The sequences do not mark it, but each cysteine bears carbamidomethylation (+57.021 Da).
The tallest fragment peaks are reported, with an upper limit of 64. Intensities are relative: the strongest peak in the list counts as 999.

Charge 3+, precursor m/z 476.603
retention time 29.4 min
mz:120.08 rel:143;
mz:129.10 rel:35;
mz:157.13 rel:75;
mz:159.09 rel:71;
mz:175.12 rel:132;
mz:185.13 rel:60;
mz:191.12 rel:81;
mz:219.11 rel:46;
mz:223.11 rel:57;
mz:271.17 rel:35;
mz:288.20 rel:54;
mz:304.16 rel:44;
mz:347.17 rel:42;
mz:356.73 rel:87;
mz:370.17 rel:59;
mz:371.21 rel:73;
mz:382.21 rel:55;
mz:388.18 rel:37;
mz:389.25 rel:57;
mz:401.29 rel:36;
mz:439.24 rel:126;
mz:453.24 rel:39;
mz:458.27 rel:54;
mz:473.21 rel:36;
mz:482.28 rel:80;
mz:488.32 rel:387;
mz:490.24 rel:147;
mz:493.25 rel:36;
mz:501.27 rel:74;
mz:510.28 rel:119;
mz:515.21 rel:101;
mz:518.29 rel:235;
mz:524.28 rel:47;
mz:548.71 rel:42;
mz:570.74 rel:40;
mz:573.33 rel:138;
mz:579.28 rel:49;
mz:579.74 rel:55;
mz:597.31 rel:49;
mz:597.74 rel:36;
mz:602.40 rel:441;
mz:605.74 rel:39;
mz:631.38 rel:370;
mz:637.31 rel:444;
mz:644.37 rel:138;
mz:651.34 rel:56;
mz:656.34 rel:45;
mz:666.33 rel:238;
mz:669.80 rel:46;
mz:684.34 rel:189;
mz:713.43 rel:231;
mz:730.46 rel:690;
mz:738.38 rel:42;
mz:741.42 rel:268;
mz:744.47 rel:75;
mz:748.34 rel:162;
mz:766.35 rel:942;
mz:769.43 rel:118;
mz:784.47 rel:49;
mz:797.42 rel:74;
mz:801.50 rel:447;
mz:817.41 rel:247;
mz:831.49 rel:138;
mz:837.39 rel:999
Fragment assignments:
| m/z | ion |
|---|---|
| 175.12 | y1 |
| 288.20 | y2 |
| 389.25 | y3 |
| 518.29 | y4 |
| 631.38 | y5 |
| 744.47 | y6 |
| 831.49 | y7 |
| 439.24 | b4 |
| 510.28 | b5 |
| 597.31 | b6 |
| 684.34 | b7 |
| 797.42 | b8 |
| 271.17 | y2-NH3 |
| 501.27 | y4-NH3 |
| 493.25 | b5-NH3 |
| 666.33 | b7-H2O |
| 482.28 | a5 |
| 769.43 | a8 |
| 370.17 | internal PNAS |
Peptide candidates:
  RAPNASSILETLR (secure, 99%)
Formula: C60H106N20O20 | Calculated mass: 1426.7892 Da | Share of listed intensity explained: 23% | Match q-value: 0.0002 | Observed mass: 1426.787 Da | Residues whose order the peaks leave open: R1-N4
Another precursor seems to contribute: LAEFWER (2+), giving b2 185.13, y2 304.16, y3 490.24, y4 637.31, y5 766.35, y6 837.39

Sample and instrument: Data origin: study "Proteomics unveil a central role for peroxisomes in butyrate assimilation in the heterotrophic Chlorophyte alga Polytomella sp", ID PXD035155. Organism of origin: Polytomella sp. SAG 198.80. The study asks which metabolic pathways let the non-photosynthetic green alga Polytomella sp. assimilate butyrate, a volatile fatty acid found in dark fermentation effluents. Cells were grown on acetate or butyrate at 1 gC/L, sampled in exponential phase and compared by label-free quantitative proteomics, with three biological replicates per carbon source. Recorded for this sample: strain: SAG 198.80; material: cells; medium: HBP medium with butyrate (1 gC/L); time: exponential growth phase. Proteolytic enzyme: trypsin. What were the spectra measured on? Q Exactive HF.